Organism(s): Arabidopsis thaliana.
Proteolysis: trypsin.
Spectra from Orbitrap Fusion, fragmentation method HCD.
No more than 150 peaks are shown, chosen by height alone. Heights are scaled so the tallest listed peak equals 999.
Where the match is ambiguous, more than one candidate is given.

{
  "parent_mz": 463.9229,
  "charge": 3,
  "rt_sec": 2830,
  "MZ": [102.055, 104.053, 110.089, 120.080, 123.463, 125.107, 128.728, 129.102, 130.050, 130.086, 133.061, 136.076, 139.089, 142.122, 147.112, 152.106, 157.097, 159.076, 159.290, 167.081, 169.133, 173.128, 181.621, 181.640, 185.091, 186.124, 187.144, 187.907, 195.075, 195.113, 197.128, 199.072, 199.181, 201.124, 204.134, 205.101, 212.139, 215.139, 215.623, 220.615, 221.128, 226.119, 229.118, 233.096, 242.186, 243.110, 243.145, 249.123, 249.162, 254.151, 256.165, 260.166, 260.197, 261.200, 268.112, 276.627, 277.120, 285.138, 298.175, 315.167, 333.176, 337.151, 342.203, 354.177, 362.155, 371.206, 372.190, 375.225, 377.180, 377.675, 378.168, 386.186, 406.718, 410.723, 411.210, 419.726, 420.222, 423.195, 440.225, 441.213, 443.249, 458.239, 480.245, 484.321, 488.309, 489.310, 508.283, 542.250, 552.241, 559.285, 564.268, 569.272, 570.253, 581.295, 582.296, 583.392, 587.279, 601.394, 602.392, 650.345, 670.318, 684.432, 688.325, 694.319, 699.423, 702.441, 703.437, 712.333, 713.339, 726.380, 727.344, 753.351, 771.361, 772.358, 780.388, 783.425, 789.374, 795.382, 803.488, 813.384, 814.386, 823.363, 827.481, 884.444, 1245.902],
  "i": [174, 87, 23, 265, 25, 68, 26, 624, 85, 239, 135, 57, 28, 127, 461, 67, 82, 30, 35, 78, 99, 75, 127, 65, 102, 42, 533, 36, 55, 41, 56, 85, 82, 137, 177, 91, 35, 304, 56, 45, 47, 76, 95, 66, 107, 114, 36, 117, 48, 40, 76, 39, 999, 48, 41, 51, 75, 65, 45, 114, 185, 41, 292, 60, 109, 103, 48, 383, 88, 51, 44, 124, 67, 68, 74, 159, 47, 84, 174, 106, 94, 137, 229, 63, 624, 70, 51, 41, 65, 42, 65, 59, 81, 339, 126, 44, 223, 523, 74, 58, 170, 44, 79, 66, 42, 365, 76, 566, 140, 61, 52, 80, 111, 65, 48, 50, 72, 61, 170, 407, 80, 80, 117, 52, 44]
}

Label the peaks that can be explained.
Imm-E at 102.055 | y1-H2O+ at 129.102 | y1-NH3+ at 130.086 | y1+ at 147.112 | b4-H2O++ at 220.615 | b2-NH3+ at 226.119 | y2-H2O+ at 242.186 | b2+ at 243.145 | y2+ at 260.197 | y2+ iso1 at 261.200 | b5-H2O++ at 285.138 | internal-LLD at 342.203 | b3-NH3+ at 354.177 | b3+ at 371.206 | y3+ at 375.225 | b7-H2O++ at 386.186 | b4-H2O+ at 440.225 | b4-NH3+ at 441.213 | internal-TLLD at 443.249 | b4+ at 458.239 | y4+ at 488.309 | y4+ iso1 at 489.310 | a5+ at 559.285 | b5-H2O+ at 569.272 | b5-NH3+ at 570.253 | b5+ at 587.279 | y5+ at 601.394 | y5+ iso1 at 602.392 | b6-H2O+ at 670.318 | y6-H2O+ at 684.432 | b6+ at 688.325 | y6+ at 702.441 | b7-H2O+ at 771.361 | b7-H2O+ iso1 at 772.358 | b7+ at 789.374 | y7+ at 803.488 | b8-H2O+ at 884.444

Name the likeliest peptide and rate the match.
KNQSETTLLDLK
Probability correct: 99%